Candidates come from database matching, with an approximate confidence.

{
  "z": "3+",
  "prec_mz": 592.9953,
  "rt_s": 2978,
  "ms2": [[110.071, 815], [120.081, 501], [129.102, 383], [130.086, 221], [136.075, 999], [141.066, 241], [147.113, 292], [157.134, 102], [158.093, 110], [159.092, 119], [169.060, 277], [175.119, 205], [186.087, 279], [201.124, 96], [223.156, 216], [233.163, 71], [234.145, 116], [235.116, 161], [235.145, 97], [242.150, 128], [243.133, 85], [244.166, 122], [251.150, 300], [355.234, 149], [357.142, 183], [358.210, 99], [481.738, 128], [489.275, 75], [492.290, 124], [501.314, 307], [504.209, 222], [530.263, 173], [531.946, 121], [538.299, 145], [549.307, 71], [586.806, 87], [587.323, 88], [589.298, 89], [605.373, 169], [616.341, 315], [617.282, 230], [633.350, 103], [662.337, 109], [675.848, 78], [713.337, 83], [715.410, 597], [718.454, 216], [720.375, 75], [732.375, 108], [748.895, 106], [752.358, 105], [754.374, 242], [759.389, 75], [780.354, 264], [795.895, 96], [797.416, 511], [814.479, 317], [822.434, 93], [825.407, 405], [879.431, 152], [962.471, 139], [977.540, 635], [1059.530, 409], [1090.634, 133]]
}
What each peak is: 175.12 = y1; 538.30 = y4; 754.37 = y6; 825.41 = y7; 962.47 = y8; 481.74 = y8++; 1059.53 = y9; 530.26 = y9++; 586.81 = y10++; 251.15 = b2; 492.29 = b4; 605.37 = b5; 718.45 = b6; 158.09 = y1-NH3; 223.16 = a2; 587.32 = prec-NH3+++; 355.23 = int. LQL; 110.07 = imm H; 136.08 = imm Y
Top candidate: HLQLLLPHATDIYSR, firm
Formula: C81H129N23O22; Precursor mass error: -2.4 ppm; Matched intensity: 37%; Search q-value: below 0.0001; Stretches of unproven order: H1-L2, Q3-L4, T10-D11, I12-S14
Likely also present: ANPGSDFIYVVDTRPK, charge 3, m/z 593.64; its peaks: 147.11 = y1; 186.09 = b2; 244.17 = y2; 501.31 = y4; 616.34 = y5; 715.41 = y6; 814.48 = y7; 977.54 = y8

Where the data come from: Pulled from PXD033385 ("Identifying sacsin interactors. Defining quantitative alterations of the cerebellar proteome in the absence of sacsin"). The study's record names Homo sapiens and Mus musculus. Sample conditions: strain: C57BL/6; material: cerebellum; genotype: wild type; extract: whole tissue lysate (8 M urea); method: Orbitrap Exploris 480. The proteins had been digested by trypsin. Fragmentation | HCD.